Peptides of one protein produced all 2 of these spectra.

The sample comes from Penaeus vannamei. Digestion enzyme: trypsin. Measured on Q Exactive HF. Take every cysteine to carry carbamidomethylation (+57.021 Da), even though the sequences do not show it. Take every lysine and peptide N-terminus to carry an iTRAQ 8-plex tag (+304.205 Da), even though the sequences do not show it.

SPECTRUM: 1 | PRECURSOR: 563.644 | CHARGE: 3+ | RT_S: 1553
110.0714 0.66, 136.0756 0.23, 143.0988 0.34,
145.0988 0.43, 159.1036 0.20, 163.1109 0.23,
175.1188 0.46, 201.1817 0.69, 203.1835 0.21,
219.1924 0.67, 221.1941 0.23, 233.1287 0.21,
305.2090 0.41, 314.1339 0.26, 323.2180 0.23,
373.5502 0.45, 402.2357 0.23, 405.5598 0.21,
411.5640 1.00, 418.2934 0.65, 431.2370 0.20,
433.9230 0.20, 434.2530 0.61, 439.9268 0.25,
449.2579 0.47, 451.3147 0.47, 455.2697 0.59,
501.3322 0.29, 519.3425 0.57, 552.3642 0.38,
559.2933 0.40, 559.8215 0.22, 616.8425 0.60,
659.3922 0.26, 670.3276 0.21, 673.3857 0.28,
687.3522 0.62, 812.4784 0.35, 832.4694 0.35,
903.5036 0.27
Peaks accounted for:
  418.2934 b1
  687.3522 y5
  519.3425 b2
  175.1188 y1
  305.2090 intact tag
  559.2933 y4
  832.4694 b5
  501.3322 b2-H2O
  903.5036 b6
  314.1339 PTD internal
  670.3276 y5-NH3
  431.2370 y3
Sequence: ITPTDAVQQQQR (99%)

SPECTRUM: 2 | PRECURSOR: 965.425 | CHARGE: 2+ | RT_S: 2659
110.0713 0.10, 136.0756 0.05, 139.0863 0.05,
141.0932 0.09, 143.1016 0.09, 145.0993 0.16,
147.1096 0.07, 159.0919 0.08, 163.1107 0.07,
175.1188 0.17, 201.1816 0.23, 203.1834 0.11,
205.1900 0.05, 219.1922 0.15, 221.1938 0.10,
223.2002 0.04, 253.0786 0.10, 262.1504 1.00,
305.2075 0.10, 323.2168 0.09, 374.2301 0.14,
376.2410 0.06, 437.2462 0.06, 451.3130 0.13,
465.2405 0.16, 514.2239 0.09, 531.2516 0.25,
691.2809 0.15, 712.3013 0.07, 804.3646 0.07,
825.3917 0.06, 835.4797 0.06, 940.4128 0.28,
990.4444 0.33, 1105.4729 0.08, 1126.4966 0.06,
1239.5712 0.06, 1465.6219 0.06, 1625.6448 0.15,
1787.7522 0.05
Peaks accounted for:
  262.1504 y2
  990.4444 y8
  940.4128 b5
  531.2516 y5
  175.1188 y1
  465.2405 b1
  691.2809 y6
  514.2239 y5-NH3
  159.0919 Imm-W
  1105.4729 y9
  712.3013 b3
  804.3646 y7
  1126.4966 b6
  1465.6219 y12
  825.3917 b4
  1239.5712 b7
  437.2462 a1
Sequence: CCSIDWLCPGDSR (99%)

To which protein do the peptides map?
Pacifastin light chain (C7M84_012148, A0A423SZH0).

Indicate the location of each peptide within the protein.
CCSIDWLCPGDSR (820-832), ITPTDAVQQQQR (833-844).

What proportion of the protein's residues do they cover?
25 out of 1241 residues (2%).